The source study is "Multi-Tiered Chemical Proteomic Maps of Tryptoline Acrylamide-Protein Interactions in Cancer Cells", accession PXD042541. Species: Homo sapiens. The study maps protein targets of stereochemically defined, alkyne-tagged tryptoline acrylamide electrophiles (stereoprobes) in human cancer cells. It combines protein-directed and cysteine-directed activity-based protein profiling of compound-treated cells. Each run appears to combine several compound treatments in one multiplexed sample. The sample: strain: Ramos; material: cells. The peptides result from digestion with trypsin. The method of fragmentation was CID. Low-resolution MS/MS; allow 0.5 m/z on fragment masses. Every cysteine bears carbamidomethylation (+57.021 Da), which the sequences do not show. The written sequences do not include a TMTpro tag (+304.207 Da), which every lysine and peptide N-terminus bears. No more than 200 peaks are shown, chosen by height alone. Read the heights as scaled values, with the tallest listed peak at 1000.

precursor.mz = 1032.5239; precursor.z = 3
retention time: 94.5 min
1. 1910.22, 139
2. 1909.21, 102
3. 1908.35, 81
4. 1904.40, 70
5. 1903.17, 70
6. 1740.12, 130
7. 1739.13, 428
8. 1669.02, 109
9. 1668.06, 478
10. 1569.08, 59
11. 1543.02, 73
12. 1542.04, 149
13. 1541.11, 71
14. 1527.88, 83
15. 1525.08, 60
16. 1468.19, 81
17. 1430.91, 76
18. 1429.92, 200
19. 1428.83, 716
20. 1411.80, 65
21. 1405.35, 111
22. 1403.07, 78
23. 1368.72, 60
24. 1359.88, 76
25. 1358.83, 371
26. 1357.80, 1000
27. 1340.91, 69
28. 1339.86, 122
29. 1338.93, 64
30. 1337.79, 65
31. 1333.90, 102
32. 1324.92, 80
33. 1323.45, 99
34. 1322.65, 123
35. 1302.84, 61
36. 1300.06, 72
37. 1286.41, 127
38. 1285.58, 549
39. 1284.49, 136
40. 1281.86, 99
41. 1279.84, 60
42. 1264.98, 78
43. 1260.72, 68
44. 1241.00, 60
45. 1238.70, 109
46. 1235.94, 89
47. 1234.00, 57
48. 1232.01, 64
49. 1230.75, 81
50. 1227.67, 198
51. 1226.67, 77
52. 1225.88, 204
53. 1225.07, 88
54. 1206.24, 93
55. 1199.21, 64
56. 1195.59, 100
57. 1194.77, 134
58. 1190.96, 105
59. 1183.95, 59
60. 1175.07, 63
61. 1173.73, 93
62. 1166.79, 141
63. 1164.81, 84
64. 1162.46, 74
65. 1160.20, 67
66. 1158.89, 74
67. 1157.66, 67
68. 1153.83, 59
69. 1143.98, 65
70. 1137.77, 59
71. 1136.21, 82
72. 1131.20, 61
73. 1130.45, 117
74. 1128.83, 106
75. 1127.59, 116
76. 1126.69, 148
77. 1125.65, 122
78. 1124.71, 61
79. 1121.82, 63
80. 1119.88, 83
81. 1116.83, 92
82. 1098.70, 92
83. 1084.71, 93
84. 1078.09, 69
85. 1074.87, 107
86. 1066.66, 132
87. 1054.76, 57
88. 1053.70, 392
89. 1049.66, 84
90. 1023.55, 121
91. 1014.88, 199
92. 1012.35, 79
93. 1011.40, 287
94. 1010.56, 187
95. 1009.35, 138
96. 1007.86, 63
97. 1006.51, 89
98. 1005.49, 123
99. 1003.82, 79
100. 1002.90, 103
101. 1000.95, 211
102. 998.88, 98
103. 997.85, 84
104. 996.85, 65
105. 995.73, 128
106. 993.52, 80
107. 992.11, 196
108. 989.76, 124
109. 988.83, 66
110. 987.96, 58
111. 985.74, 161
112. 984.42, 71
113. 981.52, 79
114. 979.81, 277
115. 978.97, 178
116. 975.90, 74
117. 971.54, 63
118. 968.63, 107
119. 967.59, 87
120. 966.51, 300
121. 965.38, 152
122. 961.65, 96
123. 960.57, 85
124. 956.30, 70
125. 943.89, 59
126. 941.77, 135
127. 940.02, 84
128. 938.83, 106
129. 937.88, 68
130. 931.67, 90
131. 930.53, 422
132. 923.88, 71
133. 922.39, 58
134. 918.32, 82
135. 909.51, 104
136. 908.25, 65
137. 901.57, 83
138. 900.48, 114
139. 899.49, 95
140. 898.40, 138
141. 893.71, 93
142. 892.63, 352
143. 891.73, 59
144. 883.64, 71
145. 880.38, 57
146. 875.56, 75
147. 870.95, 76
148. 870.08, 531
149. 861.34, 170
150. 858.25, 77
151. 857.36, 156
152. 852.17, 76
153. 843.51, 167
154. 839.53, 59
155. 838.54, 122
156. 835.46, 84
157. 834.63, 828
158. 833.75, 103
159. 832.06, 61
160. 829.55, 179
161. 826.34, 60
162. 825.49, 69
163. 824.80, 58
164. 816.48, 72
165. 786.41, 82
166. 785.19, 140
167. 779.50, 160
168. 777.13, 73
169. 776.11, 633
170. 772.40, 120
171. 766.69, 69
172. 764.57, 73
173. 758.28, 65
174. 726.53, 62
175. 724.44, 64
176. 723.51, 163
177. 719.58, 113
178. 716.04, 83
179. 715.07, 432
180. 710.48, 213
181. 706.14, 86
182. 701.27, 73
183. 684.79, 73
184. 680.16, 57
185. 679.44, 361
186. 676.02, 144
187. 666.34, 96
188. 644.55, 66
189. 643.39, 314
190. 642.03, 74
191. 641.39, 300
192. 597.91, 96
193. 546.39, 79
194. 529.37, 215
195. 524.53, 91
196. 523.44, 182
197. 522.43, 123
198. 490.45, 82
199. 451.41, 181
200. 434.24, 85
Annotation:
* 529.37 = y(4)
* 643.39 = y(5)
* 772.40 = y(6)
* 843.51 = y(7)
* 930.53 = y(8)
* 1173.73 = y(11)
* 1260.72 = y(12)
* 1357.80 = y(13)
* 679.44 = y(13)(2+)
* 1428.83 = y(14)
* 715.07 = y(14)(2+)
* 1527.88 = y(15)
* 764.57 = y(15)(2+)
* 908.25 = y(18)(2+)
* 779.50 = b(4)
* 892.63 = b(5)
* 1066.66 = b(7)
* 1194.77 = b(8)
* 1281.86 = b(9)
* 1569.08 = b(12)
* 1668.06 = b(13)
* 834.63 = b(13)(2+)
* 1739.13 = b(14)
* 870.08 = b(14)(2+)
* 1284.49 = b(23)(2+)
* 1098.70 = y(10)-H2O
* 1411.80 = y(14)-NH3
* 961.65 = b(6)-H2O
* 1074.87 = b(19)-H2O(2+)
* 1166.79 = a(8)
* 644.55 = y(5) iso1
* 893.71 = b(5) iso1
* 931.67 = y(8) iso1
* 1195.59 = b(8) iso1
* 1358.83 = y(13) iso1
* 1429.92 = y(14) iso1
* 1669.02 = b(13) iso1
* 1740.12 = b(14) iso1
ID: EMTLLSSQSSSLVAPSGSVSAENPEQR, 0.99
Modified residues: only the fixed ones | Elemental formula: C122[13C]7H216N34[15N]2O49S | Calculated mass: 3094.5413 Da | Error: +2.8 ppm | Explained intensity: 34% | Bonds covered: 15 of 26 | Protein: Dynamin-binding protein (DNMBP, Q6XZF7) | Measured neutral mass: 3094.550 Da | Order not shown by the fragments: E1-L4, S10-L12, G17-V19, P24-R27